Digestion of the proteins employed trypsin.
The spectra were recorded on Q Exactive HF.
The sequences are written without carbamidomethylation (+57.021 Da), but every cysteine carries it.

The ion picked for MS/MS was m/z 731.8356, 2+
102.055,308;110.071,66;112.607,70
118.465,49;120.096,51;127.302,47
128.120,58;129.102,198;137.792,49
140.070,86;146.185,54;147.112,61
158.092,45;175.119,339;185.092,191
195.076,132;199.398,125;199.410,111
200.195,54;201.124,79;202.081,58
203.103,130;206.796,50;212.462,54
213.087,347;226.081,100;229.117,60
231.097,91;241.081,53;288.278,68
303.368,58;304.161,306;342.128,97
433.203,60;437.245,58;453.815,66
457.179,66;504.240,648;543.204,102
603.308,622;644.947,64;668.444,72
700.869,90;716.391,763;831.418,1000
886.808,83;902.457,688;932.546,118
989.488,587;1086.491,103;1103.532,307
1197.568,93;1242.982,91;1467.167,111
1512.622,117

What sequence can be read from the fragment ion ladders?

Neutral mass 1461.657 Da (precursor m/z 731.8356, 2+).

y ladder as read from the C-terminus, with water plus a proton (19.018) as the base:
y1 175.119: +156.101 = R
y2 304.161: +129.042 = E
y3 433.203: +129.042 = E
y4 504.240: +71.037 = A
y5 603.308: +99.068 = V
y6 716.391: +113.083 = L/I
y7 831.418: +115.027 = D
y8 902.457: +71.039 = A
y9 989.488: +87.031 = S
y10 1103.532: +114.044 = N
Going from the last y ion to the whole peptide (MH+): 359.13 = unidentified residues

So far the sequence reads <gap 359.13>NSADLVAEER, with masses in place of the unread parts. Leu and Ile weigh the same, so both are written L.

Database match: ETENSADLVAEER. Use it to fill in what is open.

ETE weighs 359.133, for the gap of 359.13.
The peptide's calculated mass is 1461.658 Da.

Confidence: 99%
Assignments: a(1) at 102.055, y(1)-NH3 at 158.092, y(1) at 175.119, int. DL-CO at 201.124, int. NS at 202.081, a(2) at 203.103, b(2)-H2O at 213.087, int. DL at 229.117, b(2) at 231.097, y(2) at 304.161, b(3)-H2O at 342.128, y(3) at 433.203, y(4) at 504.240, b(5)-H2O at 543.204, y(5) at 603.308, y(6) at 716.391, y(7) at 831.418, y(8) at 902.457, y(9) at 989.488, y(10) at 1103.532